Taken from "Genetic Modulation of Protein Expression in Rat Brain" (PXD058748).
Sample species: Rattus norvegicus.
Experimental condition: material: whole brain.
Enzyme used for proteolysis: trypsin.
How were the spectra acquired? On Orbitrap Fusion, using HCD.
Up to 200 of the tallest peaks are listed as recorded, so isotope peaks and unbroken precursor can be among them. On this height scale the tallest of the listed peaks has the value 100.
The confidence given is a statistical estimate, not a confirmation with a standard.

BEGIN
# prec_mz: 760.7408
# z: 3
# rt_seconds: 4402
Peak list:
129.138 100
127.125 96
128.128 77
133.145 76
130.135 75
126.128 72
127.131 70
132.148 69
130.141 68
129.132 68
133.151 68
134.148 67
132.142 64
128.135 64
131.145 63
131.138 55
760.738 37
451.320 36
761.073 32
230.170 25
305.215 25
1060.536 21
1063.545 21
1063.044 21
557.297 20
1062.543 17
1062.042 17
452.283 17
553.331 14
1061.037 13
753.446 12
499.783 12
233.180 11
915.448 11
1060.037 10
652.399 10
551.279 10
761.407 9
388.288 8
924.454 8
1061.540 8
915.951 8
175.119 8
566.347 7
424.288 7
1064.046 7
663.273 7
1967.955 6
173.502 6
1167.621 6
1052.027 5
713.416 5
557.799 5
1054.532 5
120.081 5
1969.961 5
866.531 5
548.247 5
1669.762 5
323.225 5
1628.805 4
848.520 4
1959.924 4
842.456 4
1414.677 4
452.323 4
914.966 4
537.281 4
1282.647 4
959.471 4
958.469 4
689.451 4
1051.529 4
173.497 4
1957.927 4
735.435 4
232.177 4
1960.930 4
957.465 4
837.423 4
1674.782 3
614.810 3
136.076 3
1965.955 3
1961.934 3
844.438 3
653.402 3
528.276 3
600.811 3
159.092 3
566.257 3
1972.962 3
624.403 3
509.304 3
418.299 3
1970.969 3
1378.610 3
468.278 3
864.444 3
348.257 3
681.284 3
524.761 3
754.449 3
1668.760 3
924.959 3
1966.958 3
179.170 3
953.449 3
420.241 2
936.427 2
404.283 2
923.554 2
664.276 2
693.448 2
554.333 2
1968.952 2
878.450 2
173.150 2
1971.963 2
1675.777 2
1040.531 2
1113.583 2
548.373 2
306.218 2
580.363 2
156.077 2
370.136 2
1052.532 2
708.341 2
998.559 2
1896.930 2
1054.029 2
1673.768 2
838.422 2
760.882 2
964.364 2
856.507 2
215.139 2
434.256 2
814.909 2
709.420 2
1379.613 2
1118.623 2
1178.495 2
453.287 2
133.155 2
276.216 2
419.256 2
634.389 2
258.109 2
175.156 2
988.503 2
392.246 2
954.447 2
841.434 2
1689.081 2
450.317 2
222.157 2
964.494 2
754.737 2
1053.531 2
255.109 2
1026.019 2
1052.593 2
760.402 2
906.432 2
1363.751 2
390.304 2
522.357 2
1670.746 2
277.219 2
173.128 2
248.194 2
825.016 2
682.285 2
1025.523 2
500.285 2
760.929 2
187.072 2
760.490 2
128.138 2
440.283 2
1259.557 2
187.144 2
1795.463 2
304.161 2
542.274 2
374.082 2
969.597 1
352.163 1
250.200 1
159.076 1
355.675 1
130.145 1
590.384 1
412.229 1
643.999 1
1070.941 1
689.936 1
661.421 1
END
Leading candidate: (tmtpro)-FTVTIGEDDREFDK(tmtpro)
Conf.: 0.99
Mods: a TMTpro tag on the N-terminus and a TMTpro tag on K14; Theoretical neutral mass: 2279.1931 Da; Intensity explained: 75%; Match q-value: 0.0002; Taxon: Rattus norvegicus; Neutral mass: 2279.201 Da; Order taken from the database: none
Assignments:
120.081 imm F
126.128 tag reporter
127.125 tag reporter
127.131 tag reporter
128.128 tag reporter
128.135 tag reporter
128.138 tag reporter
129.132 tag reporter
129.138 tag reporter
130.135 tag reporter
130.141 tag reporter
130.145 tag reporter
131.138 tag reporter
131.145 tag reporter
132.142 tag reporter
132.148 tag reporter
133.145 tag reporter
133.151 tag reporter
133.155 tag reporter
134.148 tag reporter
305.215 intact tag
306.218 intact tag isotope
424.288 a1
451.320 y1
452.283 b1
452.323 y1 isotope
453.287 b1 isotope
499.783 y5 2+
500.285 y5 2+ isotope
548.247 internal DREF
553.331 b2
554.333 b2 isotope
557.297 y6 2+
557.799 y6 2+ isotope
566.347 y2
614.810 y7 2+
624.403 a3
634.389 b3-H2O
652.399 b3
653.402 b3 isotope
713.416 y3
735.435 b4-H2O
753.446 b4
754.449 b4 isotope
754.737 prec-H2O 3+
760.738 prec 3+
761.073 prec 3+ isotope
761.407 prec 3+ 2nd isotope
814.909 y11 2+
842.456 y4
848.520 b5-H2O
864.444 y12 2+
866.531 b5
914.966 y13 2+
915.448 b13 2+
915.951 b13 2+ isotope
923.554 b6
998.559 y5
1052.593 b7
1113.583 y6
1167.621 b8
1282.647 b9
1414.677 y9
1628.805 y11